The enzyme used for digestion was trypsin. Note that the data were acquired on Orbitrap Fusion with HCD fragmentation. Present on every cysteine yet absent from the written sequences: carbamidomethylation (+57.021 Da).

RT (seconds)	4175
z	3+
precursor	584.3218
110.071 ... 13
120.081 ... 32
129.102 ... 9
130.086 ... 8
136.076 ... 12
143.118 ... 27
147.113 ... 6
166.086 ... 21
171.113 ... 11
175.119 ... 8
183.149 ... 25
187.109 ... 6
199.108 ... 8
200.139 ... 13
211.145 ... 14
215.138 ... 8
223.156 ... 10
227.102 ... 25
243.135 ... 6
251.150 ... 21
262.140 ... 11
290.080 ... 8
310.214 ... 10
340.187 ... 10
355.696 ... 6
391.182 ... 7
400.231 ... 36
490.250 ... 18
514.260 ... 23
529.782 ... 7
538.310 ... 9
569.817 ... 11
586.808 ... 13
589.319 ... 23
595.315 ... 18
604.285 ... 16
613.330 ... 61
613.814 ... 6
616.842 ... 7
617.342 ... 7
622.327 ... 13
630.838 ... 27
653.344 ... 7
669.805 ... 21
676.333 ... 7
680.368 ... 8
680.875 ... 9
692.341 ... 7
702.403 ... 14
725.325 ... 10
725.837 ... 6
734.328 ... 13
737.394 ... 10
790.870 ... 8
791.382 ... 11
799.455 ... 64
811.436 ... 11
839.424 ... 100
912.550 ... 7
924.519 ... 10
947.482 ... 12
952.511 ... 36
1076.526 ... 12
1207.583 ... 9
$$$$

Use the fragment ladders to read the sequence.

The neutral mass is 1749.944 Da for the 3+ precursor at m/z 584.3218.

The y ions, taken from the C-terminus, build up from water plus a proton (19.018):
y1 147.113: +128.095 = K
y2 262.140: +115.027 = D
y3 391.182: +129.042 = E
y4 490.250: +99.068 = V
y5 589.319: +99.069 = V
y6 702.403: +113.084 = L/I
y7 799.455: +97.052 = P
Gap between the last y ion and the whole peptide (MH+): 951.50 = a gap (residues unknown)

Here is the b series, read from the N-terminus and starting from a proton (1.007):
b? 514.260: +513.253 = a gap (residues unknown)
b? 613.330: +99.070 = V
b? 839.424: +226.094 = a gap (could be E + P, in either order)
b? 952.511: +113.087 = L/I

Putting the steps together: <gap 513.253>V<gap 226.094>LPLVVEDK. This is not a full sequence. Each L may be isoleucine.

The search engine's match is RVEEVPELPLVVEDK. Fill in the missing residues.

513.253 Da is RVEE, whose residues add up to 513.255.
226.094 Da is PE, whose residues add up to 226.095.
The peptide's calculated mass is 1749.951 Da.

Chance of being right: 99%
What each peak is: 147.113 is y1, 262.140 is y2, 391.182 is y3, 490.250 is y4, 589.319 is y5, 702.403 is y6, 799.455 is y7, 400.231 is y7^2+, 569.817 is y10^2+, 514.260 is b4, 613.330 is b5, 355.696 is b6^2+, 839.424 is b7, 952.511 is b8, 129.102 is y1-H2O, 130.086 is y1-NH3, 120.081 is b2-NH3^2+, 595.315 is b5-H2O, 811.436 is a7, 924.519 is a8, 183.149 is int. LP-CO, 199.108 is int. PE-CO, 211.145 is int. LP, 215.138 is int. EL-CO, 227.102 is int. PE, 243.135 is int. EL, 310.214 is int. PLV, 340.187 is int. PEL